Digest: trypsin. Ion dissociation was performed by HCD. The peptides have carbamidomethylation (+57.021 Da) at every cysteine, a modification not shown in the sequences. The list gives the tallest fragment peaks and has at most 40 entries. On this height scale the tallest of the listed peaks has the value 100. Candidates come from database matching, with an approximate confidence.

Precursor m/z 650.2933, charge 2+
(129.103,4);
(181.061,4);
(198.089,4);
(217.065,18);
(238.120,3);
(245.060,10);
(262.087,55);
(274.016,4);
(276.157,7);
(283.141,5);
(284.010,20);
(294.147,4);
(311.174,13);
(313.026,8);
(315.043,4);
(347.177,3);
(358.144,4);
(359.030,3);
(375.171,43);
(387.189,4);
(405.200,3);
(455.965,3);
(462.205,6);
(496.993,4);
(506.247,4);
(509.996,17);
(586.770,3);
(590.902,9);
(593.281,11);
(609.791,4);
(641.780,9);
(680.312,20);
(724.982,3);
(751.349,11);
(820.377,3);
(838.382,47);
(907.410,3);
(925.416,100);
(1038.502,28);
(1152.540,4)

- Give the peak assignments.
  276.157 -> y2; 405.200 -> y3; 506.247 -> y4; 593.281 -> y5; 680.312 -> y6; 751.349 -> y7; 838.382 -> y8; 925.416 -> y9; 1038.502 -> y10; 1152.540 -> y11; 262.087 -> b2; 375.171 -> b3; 462.205 -> b4; 129.103 -> y1-H2O; 387.189 -> y3-H2O; 820.377 -> y8-H2O; 907.410 -> y9-H2O; 198.089 -> b2-CH4SO; 245.060 -> b2-NH3; 311.174 -> b3-CH4SO; 358.144 -> b3-NH3; 347.177 -> a3; 641.780 -> p-NH3++

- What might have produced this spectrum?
  M[Oxidation]NLSSASSTEEK (high, 99%)

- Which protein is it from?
  Nucleoplasmin-2 (NPM2, Q86SE8), residues 1 to 12.